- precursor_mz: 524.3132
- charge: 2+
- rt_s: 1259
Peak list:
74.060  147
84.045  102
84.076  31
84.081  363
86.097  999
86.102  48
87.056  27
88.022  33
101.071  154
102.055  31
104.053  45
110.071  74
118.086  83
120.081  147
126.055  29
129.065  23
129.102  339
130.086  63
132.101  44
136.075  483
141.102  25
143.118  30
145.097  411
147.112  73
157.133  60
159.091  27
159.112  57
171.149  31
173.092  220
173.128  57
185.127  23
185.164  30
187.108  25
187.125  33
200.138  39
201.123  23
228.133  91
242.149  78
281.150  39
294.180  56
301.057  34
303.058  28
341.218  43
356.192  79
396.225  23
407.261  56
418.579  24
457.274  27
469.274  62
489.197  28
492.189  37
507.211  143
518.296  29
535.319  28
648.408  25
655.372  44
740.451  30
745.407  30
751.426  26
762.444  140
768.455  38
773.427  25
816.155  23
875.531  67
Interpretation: TAINLQLFK (0.99)
Modifications: none
Theoretical neutral mass: 1046.6124 Da
Precursor mass error: -0.6 ppm
Intensity explained: 68%
Bond coverage: 7 of 8
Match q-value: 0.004
Protein match: DENN domain-containing protein 1B (DENND1B, Q6P3S1)
Location: 374-382
Species: Homo sapiens
Identified fragments:
y1 +K 147.112
y2 +F 294.180
y3 +L 407.261
y4 +Q 535.319
y5 +L 648.408
y6 +N 762.444
y7 +I 875.531
b2 +TA 173.092
y1-H2O 129.102
y1-NH3 130.086
y4-NH3 518.296
a1 74.060
a2 145.097
internal AI-CO 157.133
internal AI 185.127
internal IN-CO 200.138
internal IN 228.133
internal LQ 242.149
internal INL 341.218
internal NLQ 356.192
internal INLQ 469.274
imm(Q-NH3) 84.045
imm(K-NH3) 84.081
imm(L/I) 86.097
imm(N) 87.056
imm(Q) 101.071
imm(F) 120.081

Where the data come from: Sample source (organism): Homo sapiens. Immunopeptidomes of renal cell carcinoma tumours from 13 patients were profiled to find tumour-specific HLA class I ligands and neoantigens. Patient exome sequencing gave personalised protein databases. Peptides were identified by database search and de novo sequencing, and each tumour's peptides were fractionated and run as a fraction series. Proteolytic digestion was not part of the sample preparation. Spectra from Q Exactive HF.